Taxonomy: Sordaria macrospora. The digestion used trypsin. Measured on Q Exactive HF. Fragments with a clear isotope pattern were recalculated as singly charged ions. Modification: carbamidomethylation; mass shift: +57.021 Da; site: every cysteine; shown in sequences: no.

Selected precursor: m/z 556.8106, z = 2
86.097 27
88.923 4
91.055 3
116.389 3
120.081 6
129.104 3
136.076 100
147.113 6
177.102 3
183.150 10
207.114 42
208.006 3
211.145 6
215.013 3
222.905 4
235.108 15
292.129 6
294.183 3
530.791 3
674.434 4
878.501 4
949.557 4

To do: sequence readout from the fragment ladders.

At charge 2+, a precursor m/z of 556.8106 gives a neutral mass of 1111.607 Da.

y series, read from the C-terminus, starting from water plus a proton (19.018):
y1 147.113: +128.095 = K
y2 294.183: +147.070 = F
y(n) 674.434: +380.251 = an open gap
y(n) 949.557: +275.123 = a gap that could be F + Q, or K + M(+15.99)
The last y ion falls 163.06 short of MH+, which corresponds to Y

The b ladder begins at 1.007 (a proton) and is read from the N-terminus:
b2 235.108: +234.101 = a gap that could be A + Y, or F + S, or H + P
b3 292.129: +57.021 = G

Given the precursor mass, the b ion at 235.108 and the y ion at 949.557 break bonds that are 71.04 apart: A
Given the precursor mass, the b ion at 292.129 and the y ion at 674.434 break bonds that are 147.06 apart: F

These steps get as far as YAGF<380.251>FK, leaving the gaps open.

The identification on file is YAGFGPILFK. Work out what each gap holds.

380.251 = GPIL (calculated 380.242)
Peptide mass: 1111.607 Da (calculated).

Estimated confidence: very strong, 99%
Fragment annotation:
* 147.113 = y1
* 294.183 = y2
* 674.434 = y6
* 949.557 = y9
* 235.108 = b2
* 292.129 = b3
* 129.104 = y1-18
* 207.114 = a2
* 183.150 = internal PI-28
* 211.145 = internal PI
* 86.097 = Imm-L/I
* 120.081 = Imm-F
* 136.076 = Imm-Y